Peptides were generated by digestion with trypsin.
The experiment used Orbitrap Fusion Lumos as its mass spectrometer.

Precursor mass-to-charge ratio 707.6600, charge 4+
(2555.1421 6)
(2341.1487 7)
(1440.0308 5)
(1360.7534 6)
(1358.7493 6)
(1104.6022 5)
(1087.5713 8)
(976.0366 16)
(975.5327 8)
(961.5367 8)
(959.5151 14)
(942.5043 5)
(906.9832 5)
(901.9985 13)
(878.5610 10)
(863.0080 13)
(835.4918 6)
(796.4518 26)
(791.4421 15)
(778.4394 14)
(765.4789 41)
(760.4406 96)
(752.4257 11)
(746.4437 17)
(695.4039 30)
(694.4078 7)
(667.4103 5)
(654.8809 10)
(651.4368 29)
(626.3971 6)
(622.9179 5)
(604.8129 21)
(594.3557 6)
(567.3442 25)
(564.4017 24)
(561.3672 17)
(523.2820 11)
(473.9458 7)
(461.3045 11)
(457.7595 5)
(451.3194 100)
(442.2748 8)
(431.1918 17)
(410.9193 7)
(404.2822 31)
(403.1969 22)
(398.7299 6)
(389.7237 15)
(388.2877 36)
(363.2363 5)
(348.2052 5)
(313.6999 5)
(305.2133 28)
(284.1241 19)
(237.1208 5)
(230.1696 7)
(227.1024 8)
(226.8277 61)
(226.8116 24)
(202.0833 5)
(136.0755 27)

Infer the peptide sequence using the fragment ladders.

For precursor m/z 707.6600 and charge 4+: neutral mass 2826.611 Da.

We read the y series from the C-terminus, starting from water plus a proton (19.018):
y1 451.3194: +432.3016 = K(+304.21)
y2 564.4017: +113.0823 = L/I
y3 651.4368: +87.0351 = S
y4 765.4789: +114.0421 = N
y5 878.5610: +113.0821 = L/I
The whole peptide (MH+) lies 1949.06 above the last y ion, matching an unread stretch

b series, read from the N-terminus, starting from a proton (1.007):
b1 404.2822: +403.2749 = V with the terminal +304.21
b2 567.3442: +163.0620 = Y
b3 695.4039: +128.0597 = Q
b4 796.4518: +101.0479 = T
b5 959.5151: +163.0633 = Y
b6 1087.5713: +128.0562 = Q

From b 1087.5713, y 878.5610 and the neutral mass: 862.49 = an unread stretch

These singly charged ions give only part of the sequence: (+304.21)-VYQTYQ[gap 862.49]LNSLK(+304.21). Leu and Ile weigh the same, so both are written L.

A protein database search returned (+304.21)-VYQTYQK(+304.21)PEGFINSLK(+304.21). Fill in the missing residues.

862.49: K(+304.21)PEGF, 862.487 by calculation
Total: 2826.610 Da calculated, 2826.611 Da from the precursor.

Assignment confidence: 99%
Explained peaks: y1 at 451.3194, y2 at 564.4017, y3 at 651.4368, y4 at 765.4789, y5 at 878.5610, y9^2+ at 654.8809, b1 at 404.2822, b2 at 567.3442, b3 at 695.4039, b4 at 796.4518, b5 at 959.5151, b6 at 1087.5713, b7^2+ at 760.4406, b10^2+ at 901.9985, b11^2+ at 975.5327, b4-18 at 778.4394, a3 at 667.4103, NS internal at 202.0833, PE internal at 227.1024, PEG internal at 284.1241, PEGF internal at 431.1918, QK(+304.21) internal at 561.3672, imm. Y at 136.0755, whole tag at 305.2133, b11^2+ isotope at 976.0366